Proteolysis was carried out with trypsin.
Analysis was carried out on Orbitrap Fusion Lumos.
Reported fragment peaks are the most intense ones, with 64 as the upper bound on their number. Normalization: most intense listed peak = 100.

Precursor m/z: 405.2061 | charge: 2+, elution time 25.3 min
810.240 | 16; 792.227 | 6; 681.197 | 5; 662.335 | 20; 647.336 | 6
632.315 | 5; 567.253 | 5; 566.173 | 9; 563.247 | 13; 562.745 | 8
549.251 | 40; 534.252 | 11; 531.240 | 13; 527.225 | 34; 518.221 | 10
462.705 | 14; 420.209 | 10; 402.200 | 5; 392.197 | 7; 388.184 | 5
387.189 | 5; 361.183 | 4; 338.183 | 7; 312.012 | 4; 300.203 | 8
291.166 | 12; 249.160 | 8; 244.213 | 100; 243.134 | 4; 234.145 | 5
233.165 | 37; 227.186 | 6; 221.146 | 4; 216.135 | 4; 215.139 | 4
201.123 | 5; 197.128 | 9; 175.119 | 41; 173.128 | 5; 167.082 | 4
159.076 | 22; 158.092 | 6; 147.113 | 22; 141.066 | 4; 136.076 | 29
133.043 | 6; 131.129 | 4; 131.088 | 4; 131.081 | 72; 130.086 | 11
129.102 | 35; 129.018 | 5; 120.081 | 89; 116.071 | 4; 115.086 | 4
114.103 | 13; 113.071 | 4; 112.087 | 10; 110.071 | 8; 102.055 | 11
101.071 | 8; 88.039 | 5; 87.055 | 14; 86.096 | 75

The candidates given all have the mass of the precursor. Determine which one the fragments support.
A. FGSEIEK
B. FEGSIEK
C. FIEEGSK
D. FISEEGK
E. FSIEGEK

Choice C (FIEEGSK). Counting the matched b and y ions gives 3 for A, 3 for B, 6 for C, 3 for D and 3 for E.

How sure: 99%
Marked peaks: 86.10: imm(L/I) | 102.06: imm(E) | 120.08: imm(F) | 129.10: y1-H2O | 130.09: y1-NH3 | 147.11: y1 | 216.14: y2-H2O | 233.17: a2 | 234.15: y2 | 291.17: y3 | 402.20: y4-H2O | 420.21: y4 | 531.24: y5-H2O | 549.25: y5 | 662.34: y6